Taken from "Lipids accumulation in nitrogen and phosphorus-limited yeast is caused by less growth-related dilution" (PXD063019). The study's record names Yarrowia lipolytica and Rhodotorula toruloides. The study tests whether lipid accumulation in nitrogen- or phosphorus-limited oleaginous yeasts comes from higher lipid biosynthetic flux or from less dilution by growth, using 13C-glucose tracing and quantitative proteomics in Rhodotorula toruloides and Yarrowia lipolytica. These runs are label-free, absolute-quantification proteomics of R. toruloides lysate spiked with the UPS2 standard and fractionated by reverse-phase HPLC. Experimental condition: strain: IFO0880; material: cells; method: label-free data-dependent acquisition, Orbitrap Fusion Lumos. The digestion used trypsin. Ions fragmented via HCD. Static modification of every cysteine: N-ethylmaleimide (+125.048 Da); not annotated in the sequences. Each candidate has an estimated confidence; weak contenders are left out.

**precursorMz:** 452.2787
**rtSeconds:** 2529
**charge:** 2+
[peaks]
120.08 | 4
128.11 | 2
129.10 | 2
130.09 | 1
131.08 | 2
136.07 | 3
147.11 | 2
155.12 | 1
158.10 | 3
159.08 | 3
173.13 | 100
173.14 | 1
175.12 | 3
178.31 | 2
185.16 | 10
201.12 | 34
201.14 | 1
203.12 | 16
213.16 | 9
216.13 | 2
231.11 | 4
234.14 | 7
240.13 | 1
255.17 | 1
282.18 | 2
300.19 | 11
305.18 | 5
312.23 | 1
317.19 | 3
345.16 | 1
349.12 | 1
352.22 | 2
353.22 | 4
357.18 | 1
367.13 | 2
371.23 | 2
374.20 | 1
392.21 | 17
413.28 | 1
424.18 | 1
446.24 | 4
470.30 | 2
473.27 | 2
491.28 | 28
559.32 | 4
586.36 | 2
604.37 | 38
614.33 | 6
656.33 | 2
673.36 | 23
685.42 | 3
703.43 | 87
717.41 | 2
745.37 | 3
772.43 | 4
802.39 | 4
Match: SIVLVSASK
Confidence: 0.99
Chemical formula: C40H74N10O13; Explained intensity: 77%; Cleavages seen: 7 of 8; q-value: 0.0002; Stretches of unproven order: S1-I2
Peak identities:
147.11 y1
234.14 y2
305.18 y3
392.21 y4
491.28 y5
604.37 y6
703.43 y7
352.22 y7^2
201.12 b2
300.19 b3
413.28 b4
129.10 y1-H2O
130.09 y1-NH3
216.13 y2-H2O
374.20 y4-H2O
473.27 y5-H2O
586.36 y6-H2O
685.42 y7-H2O
282.18 b3-H2O
173.13 a2
131.08 internal SA-CO
159.08 internal SA
185.16 internal IV-CO
213.16 internal IV
312.23 internal VLV
371.23 internal LVSA